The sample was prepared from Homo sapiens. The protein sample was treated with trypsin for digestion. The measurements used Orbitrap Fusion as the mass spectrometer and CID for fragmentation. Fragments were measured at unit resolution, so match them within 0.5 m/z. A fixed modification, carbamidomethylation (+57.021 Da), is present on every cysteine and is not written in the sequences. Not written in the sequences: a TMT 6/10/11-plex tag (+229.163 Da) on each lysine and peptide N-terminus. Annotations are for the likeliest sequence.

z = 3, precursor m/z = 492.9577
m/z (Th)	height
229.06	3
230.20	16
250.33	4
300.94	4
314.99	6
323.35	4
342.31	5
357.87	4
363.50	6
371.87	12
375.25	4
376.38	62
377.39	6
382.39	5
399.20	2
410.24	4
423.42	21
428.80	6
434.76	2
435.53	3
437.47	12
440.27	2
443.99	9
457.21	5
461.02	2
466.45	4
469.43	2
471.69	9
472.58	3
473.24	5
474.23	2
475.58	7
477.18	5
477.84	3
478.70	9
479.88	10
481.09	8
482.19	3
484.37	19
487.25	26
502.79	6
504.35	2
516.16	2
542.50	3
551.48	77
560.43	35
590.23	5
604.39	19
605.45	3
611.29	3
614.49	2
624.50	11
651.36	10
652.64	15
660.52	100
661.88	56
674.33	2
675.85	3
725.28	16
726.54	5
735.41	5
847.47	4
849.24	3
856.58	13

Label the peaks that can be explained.
551.48: b7(2+); 376.38: y1; 487.25: precursor-H2O(3+); 604.39: y3; 437.47: b5(2+); 371.87: b4(2+); 377.39: y1 iso1; 473.24: y2-H2O; 735.41: y4; 605.45: y3 iso1

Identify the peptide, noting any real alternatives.
LRENMLDK
Match probability: 95%

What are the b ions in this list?
b4, b5 and b7.

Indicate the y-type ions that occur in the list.
y1, y3 and y4.

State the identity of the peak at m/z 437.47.
The ion observed at m/z 437.47 is b5(2+). It represents the first 5 residues (LRENM), charge 2+.